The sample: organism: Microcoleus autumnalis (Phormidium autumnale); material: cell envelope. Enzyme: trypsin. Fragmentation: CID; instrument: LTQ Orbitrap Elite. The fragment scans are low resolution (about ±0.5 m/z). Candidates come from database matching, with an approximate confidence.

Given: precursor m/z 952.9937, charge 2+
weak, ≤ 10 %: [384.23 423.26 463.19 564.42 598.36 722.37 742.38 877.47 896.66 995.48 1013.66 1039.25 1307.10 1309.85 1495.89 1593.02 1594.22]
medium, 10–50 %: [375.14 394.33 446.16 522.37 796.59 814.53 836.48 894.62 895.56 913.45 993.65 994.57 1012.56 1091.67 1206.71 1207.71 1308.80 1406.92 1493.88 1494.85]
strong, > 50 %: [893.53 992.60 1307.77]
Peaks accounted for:
a5	384.23
b5-H2O	394.33
y3	423.26
y4	522.37
b7	598.36
y6	722.37
b9	814.53
y7	836.48
y8	893.53
y8 M+1	894.62
b10	913.45
y9	992.60
y9 M+1	993.65
b11	1012.56
b11 M+1	1013.66
y10	1091.67
y11	1206.71
y12	1307.77
y12 M+1	1308.80
y13	1406.92
y14	1493.88
y14 M+1	1494.85
y15	1593.02
y15 M+1	1594.22
Call: GPSAVSVTDVVGNAEVLYK (prob. 90%)
Elemental formula: C84H137N21O29
Precursor error: -8.5 ppm
Share of listed intensity explained: 77%
Source protein: Lipoprotein (MXAN_2710, Q1D8U6)
Position in protein: 216-234
Termini: one end was not made by the enzyme